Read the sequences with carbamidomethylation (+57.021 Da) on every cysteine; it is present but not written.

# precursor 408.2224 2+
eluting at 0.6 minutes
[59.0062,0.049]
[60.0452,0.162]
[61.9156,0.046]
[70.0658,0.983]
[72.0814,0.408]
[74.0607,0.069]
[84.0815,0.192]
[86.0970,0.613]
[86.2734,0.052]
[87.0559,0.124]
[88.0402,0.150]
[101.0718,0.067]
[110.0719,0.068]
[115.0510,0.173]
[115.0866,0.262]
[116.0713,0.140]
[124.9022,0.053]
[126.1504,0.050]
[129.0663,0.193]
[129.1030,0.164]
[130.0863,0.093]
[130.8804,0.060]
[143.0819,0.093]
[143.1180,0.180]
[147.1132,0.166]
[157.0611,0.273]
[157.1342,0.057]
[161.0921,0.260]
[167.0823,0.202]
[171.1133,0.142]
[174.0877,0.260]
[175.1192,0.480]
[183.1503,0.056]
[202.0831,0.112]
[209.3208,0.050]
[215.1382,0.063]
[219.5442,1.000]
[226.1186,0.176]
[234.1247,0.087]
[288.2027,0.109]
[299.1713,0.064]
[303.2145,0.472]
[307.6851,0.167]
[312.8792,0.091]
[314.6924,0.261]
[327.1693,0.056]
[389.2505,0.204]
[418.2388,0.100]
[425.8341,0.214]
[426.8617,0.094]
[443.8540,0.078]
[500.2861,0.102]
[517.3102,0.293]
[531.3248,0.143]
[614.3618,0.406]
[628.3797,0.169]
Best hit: NSPQTIR (confident, 99%)
Elemental formula: C33H58N12O12
Mass error: +0.7 ppm
Matched intensity: 39%
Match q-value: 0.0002
From protein: Trehalose-phosphatase (TPS2, P31688)
Position in protein: 388-394
Protein's organism: Saccharomyces cerevisiae
Measured neutral mass: 814.430 Da
Fragment assignments:
[59.0062,0.049] = ?
[60.0452,0.162] = imm(S)
[61.9156,0.046] = ?
[70.0658,0.983] = imm(P)
[72.0814,0.408] = ?
[74.0607,0.069] = imm(T)
[84.0815,0.192] = ?
[86.0970,0.613] = imm(L/I)
[86.2734,0.052] = ?
[87.0559,0.124] = a1
[88.0402,0.150] = ?
[101.0718,0.067] = imm(Q)
[110.0719,0.068] = ?
[115.0510,0.173] = ?
[115.0866,0.262] = ?
[116.0713,0.140] = ?
[124.9022,0.053] = ?
[126.1504,0.050] = ?
[129.0663,0.193] = ?
[129.1030,0.164] = ?
[130.0863,0.093] = ?
[130.8804,0.060] = ?
[143.0819,0.093] = ?
[143.1180,0.180] = ?
[147.1132,0.166] = ?
[157.0611,0.273] = ?
[157.1342,0.057] = ?
[161.0921,0.260] = ?
[167.0823,0.202] = ?
[171.1133,0.142] = ?
[174.0877,0.260] = a2
[175.1192,0.480] = y1
[183.1503,0.056] = ?
[202.0831,0.112] = b2
[209.3208,0.050] = ?
[215.1382,0.063] = ?
[219.5442,1.000] = ?
[226.1186,0.176] = ?
[234.1247,0.087] = ?
[288.2027,0.109] = y2
[299.1713,0.064] = y5-17^2
[303.2145,0.472] = ?
[307.6851,0.167] = y5^2
[312.8792,0.091] = ?
[314.6924,0.261] = ?
[327.1693,0.056] = internal PQT
[389.2505,0.204] = y3
[418.2388,0.100] = ?
[425.8341,0.214] = ?
[426.8617,0.094] = ?
[443.8540,0.078] = ?
[500.2861,0.102] = y4-17
[517.3102,0.293] = y4
[531.3248,0.143] = ?
[614.3618,0.406] = y5
[628.3797,0.169] = ?

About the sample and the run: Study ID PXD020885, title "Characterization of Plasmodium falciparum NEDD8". The sample under study is from Saccharomyces cerevisiae. Recorded for this sample: strain: BY4741; material: anti-HA immunoprecipitate of cell lysate; genotype: rub1 deletion expressing HA-tagged P. falciparum NEDD8; treatment: anti-HA immunoprecipitation; medium: YPD; extract: in-gel tryptic digest. Proteins were proteolysed with trypsin. Instrument and fragmentation method: Q Exactive HF, HCD.